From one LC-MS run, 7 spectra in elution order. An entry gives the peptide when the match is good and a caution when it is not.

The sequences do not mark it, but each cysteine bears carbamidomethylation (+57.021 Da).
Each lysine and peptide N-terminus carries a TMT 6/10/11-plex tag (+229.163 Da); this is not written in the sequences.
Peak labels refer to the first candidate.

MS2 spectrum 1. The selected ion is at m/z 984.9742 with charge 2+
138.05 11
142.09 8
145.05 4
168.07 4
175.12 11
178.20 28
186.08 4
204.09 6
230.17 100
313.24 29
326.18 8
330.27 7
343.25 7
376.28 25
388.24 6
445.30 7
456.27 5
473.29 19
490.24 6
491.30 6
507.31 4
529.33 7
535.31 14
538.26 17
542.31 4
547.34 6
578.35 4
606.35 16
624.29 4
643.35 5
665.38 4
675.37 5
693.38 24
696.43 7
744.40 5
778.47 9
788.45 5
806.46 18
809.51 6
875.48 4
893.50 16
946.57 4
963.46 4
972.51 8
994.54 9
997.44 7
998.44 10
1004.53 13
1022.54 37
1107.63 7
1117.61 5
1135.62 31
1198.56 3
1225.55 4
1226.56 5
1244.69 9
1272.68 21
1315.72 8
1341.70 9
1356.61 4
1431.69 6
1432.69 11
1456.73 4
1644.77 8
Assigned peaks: none made
Assignment: not identified

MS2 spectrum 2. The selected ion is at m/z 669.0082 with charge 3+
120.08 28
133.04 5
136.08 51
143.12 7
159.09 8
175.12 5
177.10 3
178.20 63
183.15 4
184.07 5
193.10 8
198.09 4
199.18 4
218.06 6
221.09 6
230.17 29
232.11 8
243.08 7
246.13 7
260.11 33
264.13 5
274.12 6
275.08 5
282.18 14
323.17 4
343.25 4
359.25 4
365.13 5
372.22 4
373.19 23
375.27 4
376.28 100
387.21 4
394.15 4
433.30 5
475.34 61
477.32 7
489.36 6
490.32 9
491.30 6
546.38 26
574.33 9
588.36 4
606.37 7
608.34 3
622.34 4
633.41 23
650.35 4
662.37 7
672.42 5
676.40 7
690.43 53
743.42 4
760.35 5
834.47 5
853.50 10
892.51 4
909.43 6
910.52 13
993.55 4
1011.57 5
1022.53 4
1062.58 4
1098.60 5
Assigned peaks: none made
Assignment: unassigned

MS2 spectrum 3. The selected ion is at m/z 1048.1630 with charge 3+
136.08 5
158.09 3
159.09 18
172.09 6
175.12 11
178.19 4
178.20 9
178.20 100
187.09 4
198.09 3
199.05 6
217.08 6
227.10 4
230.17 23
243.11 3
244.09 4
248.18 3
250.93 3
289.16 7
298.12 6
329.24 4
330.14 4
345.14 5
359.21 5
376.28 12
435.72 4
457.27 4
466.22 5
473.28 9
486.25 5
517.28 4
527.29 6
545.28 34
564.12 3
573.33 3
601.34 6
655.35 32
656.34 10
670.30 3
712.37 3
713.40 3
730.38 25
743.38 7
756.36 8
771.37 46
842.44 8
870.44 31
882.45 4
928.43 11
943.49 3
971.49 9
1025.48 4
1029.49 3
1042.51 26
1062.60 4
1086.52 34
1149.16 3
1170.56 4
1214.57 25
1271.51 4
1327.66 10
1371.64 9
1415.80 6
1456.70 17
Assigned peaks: none made
Assignment: no peptide assigned

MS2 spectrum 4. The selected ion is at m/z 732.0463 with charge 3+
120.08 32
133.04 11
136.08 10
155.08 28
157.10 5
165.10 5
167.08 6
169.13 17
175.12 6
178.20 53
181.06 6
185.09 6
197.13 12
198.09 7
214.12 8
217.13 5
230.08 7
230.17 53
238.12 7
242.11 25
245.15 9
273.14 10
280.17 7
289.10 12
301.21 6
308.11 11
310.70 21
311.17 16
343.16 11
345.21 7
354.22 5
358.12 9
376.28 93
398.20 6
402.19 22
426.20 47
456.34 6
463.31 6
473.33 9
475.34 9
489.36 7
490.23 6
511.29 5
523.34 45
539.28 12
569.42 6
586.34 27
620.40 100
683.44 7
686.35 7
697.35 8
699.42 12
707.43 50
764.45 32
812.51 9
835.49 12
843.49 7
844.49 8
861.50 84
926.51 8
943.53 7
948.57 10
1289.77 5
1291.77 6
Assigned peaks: none made
Assignment: unknown

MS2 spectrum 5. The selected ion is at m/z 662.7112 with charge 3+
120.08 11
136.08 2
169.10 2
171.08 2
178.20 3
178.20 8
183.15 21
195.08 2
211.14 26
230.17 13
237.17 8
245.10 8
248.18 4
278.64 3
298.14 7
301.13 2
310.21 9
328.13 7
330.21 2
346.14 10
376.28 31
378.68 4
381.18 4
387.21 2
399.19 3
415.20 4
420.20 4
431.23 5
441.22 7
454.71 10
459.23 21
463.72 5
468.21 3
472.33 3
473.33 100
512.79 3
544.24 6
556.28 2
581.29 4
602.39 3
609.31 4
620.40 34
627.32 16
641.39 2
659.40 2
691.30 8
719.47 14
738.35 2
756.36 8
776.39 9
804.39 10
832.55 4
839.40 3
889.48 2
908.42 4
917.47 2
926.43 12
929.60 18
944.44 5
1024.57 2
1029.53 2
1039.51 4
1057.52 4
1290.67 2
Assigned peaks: none made
Assignment: no reliable match

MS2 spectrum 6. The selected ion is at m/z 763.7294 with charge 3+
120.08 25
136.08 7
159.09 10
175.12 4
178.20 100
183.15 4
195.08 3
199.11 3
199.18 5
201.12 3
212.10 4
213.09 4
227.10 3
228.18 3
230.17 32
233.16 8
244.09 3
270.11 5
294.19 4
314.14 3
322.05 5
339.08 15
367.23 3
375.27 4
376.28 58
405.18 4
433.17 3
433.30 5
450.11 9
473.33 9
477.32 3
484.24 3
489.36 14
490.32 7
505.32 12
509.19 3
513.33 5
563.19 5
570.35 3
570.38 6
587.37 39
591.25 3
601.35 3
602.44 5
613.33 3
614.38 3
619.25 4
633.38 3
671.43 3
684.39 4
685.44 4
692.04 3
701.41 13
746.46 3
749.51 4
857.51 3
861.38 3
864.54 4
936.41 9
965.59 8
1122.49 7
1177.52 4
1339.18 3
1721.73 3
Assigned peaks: none made
Assignment: not identified

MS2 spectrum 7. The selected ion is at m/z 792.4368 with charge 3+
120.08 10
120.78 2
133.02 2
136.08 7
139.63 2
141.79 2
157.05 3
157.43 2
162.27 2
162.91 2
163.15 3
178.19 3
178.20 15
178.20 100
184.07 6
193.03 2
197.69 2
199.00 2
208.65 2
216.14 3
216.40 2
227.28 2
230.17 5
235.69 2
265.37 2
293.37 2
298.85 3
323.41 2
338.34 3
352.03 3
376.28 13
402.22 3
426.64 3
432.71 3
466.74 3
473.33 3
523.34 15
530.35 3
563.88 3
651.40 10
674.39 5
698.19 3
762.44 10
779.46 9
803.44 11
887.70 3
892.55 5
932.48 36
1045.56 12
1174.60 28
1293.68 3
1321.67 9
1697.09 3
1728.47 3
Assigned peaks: none made
Assignment: unassigned
A peptide near this m/z would explain some peaks: ITTEEEIEFYIQQFK (3+, m/z 792.76): 376.28 = y1, 523.34 = y2, 651.40 = y3, 674.39 = b4, 779.46 = y4, 803.44 = b5, 892.55 = y5, 932.48 = b6, 1045.56 = b7, 1174.60 = b8, 1321.67 = b9

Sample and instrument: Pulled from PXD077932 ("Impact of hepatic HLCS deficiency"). Sample from Mus musculus. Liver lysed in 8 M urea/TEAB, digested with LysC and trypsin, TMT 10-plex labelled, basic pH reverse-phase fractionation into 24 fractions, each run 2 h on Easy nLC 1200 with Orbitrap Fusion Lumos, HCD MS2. Recorded for this sample: run type: fraction series; material: liver; genotype: Hlcs floxed; time: 24 h fasted; tmt mix: eGFP-injected control and iCre-injected Hlcs liver knockout; fraction: 6. Digested with trypsin. The peptide ions were fragmented by HCD; the mass spectrometer was Orbitrap Fusion Lumos.